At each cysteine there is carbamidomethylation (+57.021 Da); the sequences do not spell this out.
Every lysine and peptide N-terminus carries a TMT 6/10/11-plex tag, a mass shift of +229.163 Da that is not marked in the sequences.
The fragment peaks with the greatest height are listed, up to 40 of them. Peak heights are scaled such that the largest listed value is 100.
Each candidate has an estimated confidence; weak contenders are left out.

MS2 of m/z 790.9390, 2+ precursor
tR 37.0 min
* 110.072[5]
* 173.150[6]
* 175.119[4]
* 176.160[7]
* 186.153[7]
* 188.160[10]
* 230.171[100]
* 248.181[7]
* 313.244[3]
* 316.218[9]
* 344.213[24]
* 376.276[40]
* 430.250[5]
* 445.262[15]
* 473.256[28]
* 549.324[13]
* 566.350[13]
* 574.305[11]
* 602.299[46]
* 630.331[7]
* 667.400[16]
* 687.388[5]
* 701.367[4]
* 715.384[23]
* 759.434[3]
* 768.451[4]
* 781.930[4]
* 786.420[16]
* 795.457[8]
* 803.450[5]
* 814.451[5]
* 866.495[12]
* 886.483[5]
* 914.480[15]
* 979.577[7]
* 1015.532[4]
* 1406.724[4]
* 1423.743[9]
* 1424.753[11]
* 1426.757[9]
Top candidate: NEELAQTW(+3.99)K
ID confidence: 0.90
Molecular formula: C64[13C]8H115N15[15N]2O22
Share of listed intensity explained: 78%
Backbone bonds with an ion: 8 of 8
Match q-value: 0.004
Protein: Nuclear protein localization protein 4 homolog (Nploc4, P60670)
Location: 536-544
Taxon: Mus musculus
Neutral mass: 1579.863 Da
Identified fragments:
* 110.072[5] [?]
* 173.150[6] [?]
* 175.119[4] [?]
* 176.160[7] [?]
* 186.153[7] [?]
* 188.160[10] [?]
* 230.171[100] [whole tag]
* 248.181[7] [?]
* 313.244[3] [?]
* 316.218[9] [a1]
* 344.213[24] [b1]
* 376.276[40] [y1]
* 430.250[5] [?]
* 445.262[15] [a2]
* 473.256[28] [b2]
* 549.324[13] [y2-NH3]
* 566.350[13] [y2]
* 574.305[11] [a3]
* 602.299[46] [b3]
* 630.331[7] [?]
* 667.400[16] [y3]
* 687.388[5] [a4]
* 701.367[4] [?]
* 715.384[23] [b4]
* 759.434[3] [?]
* 768.451[4] [?]
* 781.930[4] [precursor-H2O++]
* 786.420[16] [b5]
* 795.457[8] [y4]
* 803.450[5] [?]
* 814.451[5] [?]
* 866.495[12] [y5]
* 886.483[5] [a6]
* 914.480[15] [b6]
* 979.577[7] [y6]
* 1015.532[4] [b7]
* 1406.724[4] [?]
* 1423.743[9] [?]
* 1424.753[11] [?]
* 1426.757[9] [?]

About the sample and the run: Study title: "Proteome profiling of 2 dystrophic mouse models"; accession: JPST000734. This one is from Mus musculus. Cleaved with trypsin. Instrument: Q Exactive; fragmentation: HCD.